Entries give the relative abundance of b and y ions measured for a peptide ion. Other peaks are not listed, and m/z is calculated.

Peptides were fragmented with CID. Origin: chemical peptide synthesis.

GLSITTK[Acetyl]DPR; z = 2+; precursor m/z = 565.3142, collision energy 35
171.113/20 = b2
175.119/40 = y1
258.145/60 = b3
272.172/1000 = y2
371.229/80 = b4
380.203/20 = y6^2
387.199/240 = y3
436.745/70 = y7^2
472.277/140 = b5
480.261/330 = y8^2
536.803/50 = y9^2
557.304/230 = y4
573.324/20 = b6
658.352/380 = y5
743.430/180 = b7
759.400/840 = y6
858.457/900 = b8
872.484/110 = y7
959.516/100 = y8

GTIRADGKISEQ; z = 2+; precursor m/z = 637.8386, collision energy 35
276.119/40 = y2
331.179/20 = y6^2
363.151/130 = y3
388.693/10 = y7^2
400.225/70 = b8^2
428.262/140 = b4
456.767/220 = b9^2
476.235/120 = y4
499.299/190 = b5
500.283/120 = b10^2
502.262/50 = y9^2
558.804/80 = y10^2
564.804/770 = b11^2
604.330/90 = y5
609.328/60 = y11^2
614.326/1000 = b6
661.352/480 = y6
671.347/150 = b7
776.378/50 = y7
799.442/600 = b8
847.416/160 = y8
912.526/750 = b9
999.558/220 = b10
1003.517/30 = y9
1128.601/260 = b11

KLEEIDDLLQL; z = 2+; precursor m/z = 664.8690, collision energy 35
242.186/115 = b2
260.160/115 = y2
371.229/58 = b3
373.245/77 = y3
478.750/96 = b8^2
500.271/135 = b4
535.292/173 = b9^2
599.322/1000 = b10^2
601.356/58 = y5
613.356/289 = b5
716.383/77 = y6
728.383/58 = b6
829.467/58 = y7
843.409/96 = b7
956.494/346 = b8
958.509/58 = y8
1069.578/461 = b9
1087.552/58 = y9
1197.636/19 = b10

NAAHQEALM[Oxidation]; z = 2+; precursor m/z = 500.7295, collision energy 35
166.053/380 = y1
186.087/30 = b2
279.137/270 = y2
350.174/70 = y3
361.664/10 = b7^2
394.183/30 = b4
408.189/10 = y7^2
418.206/70 = b8^2
443.708/30 = y8^2
479.217/40 = y4
522.242/20 = b5
607.276/20 = y5
651.284/140 = b6
722.322/350 = b7
744.334/30 = y6
815.372/90 = y7
835.406/1000 = b8
886.409/10 = y8

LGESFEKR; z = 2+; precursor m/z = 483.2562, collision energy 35
171.113/110 = b2
175.119/130 = y1
300.155/90 = b3
303.214/630 = y2
333.682/130 = y5^2
387.187/70 = b4
398.203/280 = y6^2
426.714/1000 = y7^2
432.257/120 = y3
534.256/20 = b5
579.325/190 = y4
663.298/210 = b6
666.357/520 = y5
791.393/70 = b7
795.400/140 = y6
852.421/170 = y7